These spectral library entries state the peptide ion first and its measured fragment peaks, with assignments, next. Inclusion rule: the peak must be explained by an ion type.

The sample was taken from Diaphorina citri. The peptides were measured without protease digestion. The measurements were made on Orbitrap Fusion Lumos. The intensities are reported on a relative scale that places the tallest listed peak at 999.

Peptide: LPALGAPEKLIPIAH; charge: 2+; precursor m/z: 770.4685
102.055 160 E immonium
110.071 999 H immonium
156.077 954 y1
183.149 241 a2
209.104 133 y2-H2O
211.144 279 b2
226.118 94 int GAP
227.115 493 y2
282.180 551 b3
339.203 118 int PALG
367.270 157 a4
395.266 97 b4
410.239 269 int PALGA
437.250 806 y4
495.328 163 a6
523.323 186 b6
581.367 155 int PEKLI
629.877 84 y12^2+
713.926 262 y14^2+
791.521 88 y7
990.604 218 b10
1017.611 305 y9
1103.688 256 b11
1145.674 192 y11
Chance of being right: 0.99

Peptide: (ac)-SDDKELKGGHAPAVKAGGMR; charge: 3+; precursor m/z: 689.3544
110.072 155 H immonium
130.050 44 b1
141.102 102 int AP-CO
169.097 259 int AP
175.119 97 y1
209.103 53 int HA
227.067 119 b2-H2O
231.062 32 int DD
240.135 81 int APA
244.130 77 int DK
252.109 103 int GGH
268.165 87 int PAV
359.708 34 y7^2+
380.207 46 int KGGH
395.224 33 y8^2+
420.203 127 y4
443.750 255 y9^2+
470.188 38 b4-H2O
479.267 51 y10^2+
488.201 54 b4
491.240 326 y5
555.266 63 b10^2+
581.779 37 b11-H2O^2+
590.786 113 b11^2+
599.232 90 b5-H2O
602.308 56 y6-NH3
604.820 60 y13^2+
617.239 123 b5
619.336 319 y6
668.868 67 y14^2+
718.405 219 y7
725.408 55 y15^2+
730.333 40 b6
789.442 132 y8
789.932 52 y16^2+
869.473 72 y9-NH3
886.495 999 y9
957.531 171 y10
1180.565 68 b11
Chance of being right: 0.99

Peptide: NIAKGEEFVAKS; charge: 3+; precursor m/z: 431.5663
102.055 113 E immonium
120.081 473 F immonium
200.140 999 a2
202.629 35 y4^2+
228.134 93 b2
234.145 203 y2
287.171 58 y3-H2O
305.182 299 y3
316.115 44 int GEE
404.251 218 y4
463.183 41 int GEEF
497.761 45 y9^2+
524.278 34 y10-H2O^2+
533.282 94 y10^2+
551.319 86 y5
866.425 131 y8
Chance of being right: 0.99

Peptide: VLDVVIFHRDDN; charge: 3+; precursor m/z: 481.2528
110.072 303 H immonium
120.081 138 F immonium
171.150 55 int VV-CO
185.165 999 a2
187.108 397 int DV-CO
199.145 69 int VV
201.124 59 int LD-CO
213.160 290 b2
215.103 511 int DV
229.118 122 int LD
314.172 468 int DVV
328.188 285 b3
328.642 58 y5^2+
399.261 62 a4
402.176 146 y6^2+
427.257 228 b4
450.205 46 y7-NH3^2+
458.718 202 y7^2+
499.740 60 y8-NH3^2+
508.252 265 y8^2+
519.217 149 y4
549.271 78 y9-NH3^2+
557.787 94 y9^2+
558.284 126 y9^2+ M+1
606.786 99 y10-NH3^2+
615.300 373 y10^2+
639.249 86 y5-NH3
656.276 380 y5
663.327 47 y11-NH3^2+
663.833 50 y11-NH3^2+ M+1
671.842 249 y11^2+
786.317 202 y6-NH3
803.345 724 y6
899.404 166 y7-NH3
916.429 501 y7
998.476 78 y8-NH3
1015.500 192 y8
Chance of being right: 0.99